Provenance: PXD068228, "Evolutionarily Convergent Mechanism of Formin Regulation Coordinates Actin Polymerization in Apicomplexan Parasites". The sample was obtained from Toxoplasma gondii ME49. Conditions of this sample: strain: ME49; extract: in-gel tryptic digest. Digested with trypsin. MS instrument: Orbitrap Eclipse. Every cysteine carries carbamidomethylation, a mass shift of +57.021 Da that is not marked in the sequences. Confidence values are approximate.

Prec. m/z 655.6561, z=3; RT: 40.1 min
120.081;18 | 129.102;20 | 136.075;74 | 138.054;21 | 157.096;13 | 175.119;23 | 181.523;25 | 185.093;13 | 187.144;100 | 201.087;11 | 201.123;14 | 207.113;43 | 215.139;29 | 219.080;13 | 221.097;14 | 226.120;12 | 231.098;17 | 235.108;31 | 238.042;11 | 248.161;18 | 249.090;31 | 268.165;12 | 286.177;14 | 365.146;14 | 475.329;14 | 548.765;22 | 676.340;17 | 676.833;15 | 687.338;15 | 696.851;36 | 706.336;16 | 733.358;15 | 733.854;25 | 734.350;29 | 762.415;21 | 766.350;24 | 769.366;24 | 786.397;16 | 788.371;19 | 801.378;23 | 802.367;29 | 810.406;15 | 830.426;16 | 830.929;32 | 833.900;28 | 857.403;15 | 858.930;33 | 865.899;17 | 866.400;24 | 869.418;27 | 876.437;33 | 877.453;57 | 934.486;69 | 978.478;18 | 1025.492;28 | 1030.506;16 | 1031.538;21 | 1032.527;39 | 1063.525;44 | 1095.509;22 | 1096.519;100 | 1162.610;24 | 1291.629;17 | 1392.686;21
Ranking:
* M(ox)TGPAVTEVEGSAEDKVTK, confident, 99%
Formula: C81H137N21O33S | Monoisotopic mass: 1963.9408 Da | Mass error: +2.9 ppm | Backbone bonds with an ion: 10 of 18 | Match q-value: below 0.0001 | Neutral mass: 1963.946 Da
Fragment ions:
* 248.16 = y2
* 475.33 = y4
* 877.45 = y8
* 934.49 = y9
* 1063.53 = y10
* 1162.61 = y11
* 1291.63 = y12
* 1392.69 = y13
* 696.85 = y13++
* 830.43 = y16++
* 858.93 = y17++
* 249.09 = b2
* 129.10 = y1-H2O
* 185.09 = b2-CH4SO
* 221.10 = a2
* 226.12 = GPA internal
* 268.17 = PAV internal
* 830.93 = y16++ M+1